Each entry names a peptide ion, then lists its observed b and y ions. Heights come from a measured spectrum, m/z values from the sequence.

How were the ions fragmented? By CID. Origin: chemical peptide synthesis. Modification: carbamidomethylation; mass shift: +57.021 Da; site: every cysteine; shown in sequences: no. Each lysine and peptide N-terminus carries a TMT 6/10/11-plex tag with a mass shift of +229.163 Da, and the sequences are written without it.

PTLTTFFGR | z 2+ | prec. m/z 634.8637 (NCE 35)
(232.140 80) (y2)
(314.166 10) (y5^2)
(327.223 20) (b1)
(364.690 30) (y6^2)
(379.209 160) (y3)
(421.232 10) (y7^2)
(428.271 390) (b2)
(471.756 20) (y8^2)
(526.277 210) (y4)
(541.355 549) (b3)
(627.325 669) (y5)
(642.402 310) (b4)
(728.373 689) (y6)
(743.450 729) (b5)
(841.457 390) (y7)
(890.518 999) (b6)
(942.504 539) (y8)
(1037.587 619) (b7)
(1094.608 699) (b8)

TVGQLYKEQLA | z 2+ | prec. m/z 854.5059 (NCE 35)
(331.218 70) (b1)
(430.286 60) (b2)
(487.308 50) (b3)
(611.356 50) (y8^2)
(615.366 110) (b4)
(624.889 200) (b7^2)
(639.866 10) (y9^2)
(689.411 470) (b8^2)
(728.450 130) (b5)
(753.440 999) (b9^2)
(809.982 899) (b10^2)
(817.498 110) (y5)
(891.514 100) (b6)
(980.561 130) (y6)
(1093.646 80) (y7)
(1221.704 30) (y8)
(1278.725 120) (y9)
(1377.814 80) (b8)

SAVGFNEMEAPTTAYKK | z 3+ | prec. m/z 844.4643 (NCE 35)
(317.202 60) (b1)
(367.270 30) (y2^2)
(376.276 150) (y1)
(388.239 120) (b2)
(448.802 90) (y3^2)
(484.321 60) (y4^2)
(487.308 270) (b3)
(534.845 80) (y5^2)
(544.329 160) (b4)
(585.368 30) (y6^2)
(633.895 999) (y7^2)
(669.413 669) (y8^2)
(691.398 230) (b5)
(733.534 210) (y2)
(799.455 280) (y10^2)
(805.441 170) (b6)
(863.976 40) (y11^2)
(896.597 210) (y3)
(920.998 170) (y12^2)
(934.483 350) (b7)
(967.634 150) (y4)
(994.532 80) (y13^2)
(1023.043 220) (y14^2)
(1065.524 150) (b8)
(1068.682 120) (y5)
(1072.577 90) (y15^2)
(1078.559 140) (b16^2)
(1108.095 70) (y16^2)
(1169.729 110) (y6)
(1194.566 310) (b9)
(1265.603 410) (b10)
(1266.782 739) (y7)
(1337.819 130) (y8)
(1463.704 20) (b12)
(1466.862 40) (y9)
(1597.902 10) (y10)
(1798.852 10) (b15)